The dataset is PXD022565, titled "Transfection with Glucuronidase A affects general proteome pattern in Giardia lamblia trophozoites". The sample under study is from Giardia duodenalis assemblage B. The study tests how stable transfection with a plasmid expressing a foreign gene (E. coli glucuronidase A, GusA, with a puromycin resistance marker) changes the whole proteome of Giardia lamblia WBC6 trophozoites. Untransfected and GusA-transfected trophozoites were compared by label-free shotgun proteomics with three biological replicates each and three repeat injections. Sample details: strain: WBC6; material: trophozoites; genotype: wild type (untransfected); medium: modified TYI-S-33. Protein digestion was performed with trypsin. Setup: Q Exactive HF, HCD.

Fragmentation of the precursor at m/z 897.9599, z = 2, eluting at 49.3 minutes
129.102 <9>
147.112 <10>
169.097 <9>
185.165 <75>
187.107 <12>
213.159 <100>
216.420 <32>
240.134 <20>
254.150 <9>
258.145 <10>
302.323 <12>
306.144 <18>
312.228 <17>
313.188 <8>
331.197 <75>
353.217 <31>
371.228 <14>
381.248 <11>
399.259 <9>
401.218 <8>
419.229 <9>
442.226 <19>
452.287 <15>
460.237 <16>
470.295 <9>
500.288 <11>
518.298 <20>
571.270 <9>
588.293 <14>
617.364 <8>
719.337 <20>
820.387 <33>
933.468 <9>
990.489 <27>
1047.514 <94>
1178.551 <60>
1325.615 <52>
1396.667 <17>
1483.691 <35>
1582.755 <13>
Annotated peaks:
y1: 147.11
y3: 331.20
y4: 460.24
y5: 588.29
y6: 719.34
y7: 820.39
y8: 933.47
y9: 990.49
y10: 1047.51
y11: 1178.55
y12: 1325.62
y13: 1396.67
y14: 1483.69
y15: 1582.76
b2: 213.16
b3: 312.23
b4: 399.26
b5: 470.30
b6: 617.36
y1-H2O: 129.10
y3-H2O: 313.19
y4-H2O: 442.23
y5-NH3: 571.27
b4-H2O: 381.25
b5-H2O: 452.29
a2: 185.17
internal VS-H2O: 169.10
internal VS: 187.11
internal VSA-H2O: 240.13
internal VSA: 258.15
internal SAF: 306.14
Putative IDs:
* LVVSAFMGGLTMQEPSK: 99%
Modified residues: none; Formula: C79H131N19O24S2; Mass error: -0.2 ppm; Matched intensity: 85%; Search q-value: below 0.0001; Residues whose order the peaks leave open: L1-V2, P15-S16